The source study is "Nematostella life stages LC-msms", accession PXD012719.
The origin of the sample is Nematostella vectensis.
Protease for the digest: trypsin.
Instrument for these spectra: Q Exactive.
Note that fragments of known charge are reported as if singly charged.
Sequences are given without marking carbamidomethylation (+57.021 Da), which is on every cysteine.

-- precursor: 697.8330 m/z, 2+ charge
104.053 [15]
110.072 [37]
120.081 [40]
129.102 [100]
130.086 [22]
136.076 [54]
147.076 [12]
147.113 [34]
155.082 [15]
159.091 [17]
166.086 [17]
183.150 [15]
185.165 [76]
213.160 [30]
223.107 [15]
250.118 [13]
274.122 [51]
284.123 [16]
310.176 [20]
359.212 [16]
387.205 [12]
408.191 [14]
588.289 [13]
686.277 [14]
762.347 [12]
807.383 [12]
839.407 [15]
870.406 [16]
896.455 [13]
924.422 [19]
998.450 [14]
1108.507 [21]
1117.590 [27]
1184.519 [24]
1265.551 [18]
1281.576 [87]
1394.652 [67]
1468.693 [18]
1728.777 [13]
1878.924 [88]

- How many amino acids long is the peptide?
  Peptide length = 13 residues.

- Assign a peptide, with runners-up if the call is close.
  LPGEGAALYDTCK, probability 0.99

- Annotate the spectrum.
  y1-H2O+ = 129.10, y1-NH3+ = 130.09, Y immonium = 136.08, y1+ = 147.11, a2+ = 183.15, internal-PGE = 284.12, y3+ = 408.19, y5+ = 686.28, y7+ = 870.41, y8-NH3+ = 924.42, y9+ = 998.45, y11+ = 1184.52, y12+ = 1281.58, p+ = 1394.65